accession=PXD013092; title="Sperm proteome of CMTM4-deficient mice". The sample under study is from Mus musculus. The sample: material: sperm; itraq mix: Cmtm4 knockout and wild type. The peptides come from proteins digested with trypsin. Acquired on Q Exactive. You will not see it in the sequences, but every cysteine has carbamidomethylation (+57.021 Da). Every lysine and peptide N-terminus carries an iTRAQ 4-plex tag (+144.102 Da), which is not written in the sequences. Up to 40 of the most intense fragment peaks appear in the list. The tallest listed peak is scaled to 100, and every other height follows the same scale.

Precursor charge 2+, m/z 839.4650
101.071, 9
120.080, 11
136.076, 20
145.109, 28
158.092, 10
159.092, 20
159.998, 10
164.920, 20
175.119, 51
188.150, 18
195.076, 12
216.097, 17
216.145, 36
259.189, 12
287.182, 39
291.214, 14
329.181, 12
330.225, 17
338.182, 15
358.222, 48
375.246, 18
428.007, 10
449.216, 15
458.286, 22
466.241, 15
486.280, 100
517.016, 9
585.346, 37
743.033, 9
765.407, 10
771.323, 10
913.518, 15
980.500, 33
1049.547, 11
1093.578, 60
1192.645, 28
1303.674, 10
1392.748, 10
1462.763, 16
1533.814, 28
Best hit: AAAQVLNTLWQYR 99%
Formula: C74[13C]3H120N21[15N]O20 | Theoretical neutral mass: 1676.9120 Da | Precursor error: +2.0 ppm | Cleavages seen: 10 of 12 | Protein's organism: Mus musculus | Order not fixed by the main ion series: N7-T8, L9-W10
Peak annotations: 101.071: imm(Q); 136.076: imm(Y); 145.109: cleaved tag; 158.092: y1-NH3; 159.092: imm(W); 175.119: y1; 188.150: a1; 216.097: NT internal; 216.145: b1; 259.189: a2; 287.182: b2; 329.181: LNT internal; 330.225: a3; 338.182: y2; 358.222: b3; 449.216: y3-NH3; 458.286: a4; 466.241: y3; 486.280: b4; 585.346: b5; 765.407: y5; 913.518: b8; 980.500: y7; 1093.578: y8; 1192.645: y9; 1303.674: y10-NH3; 1462.763: y12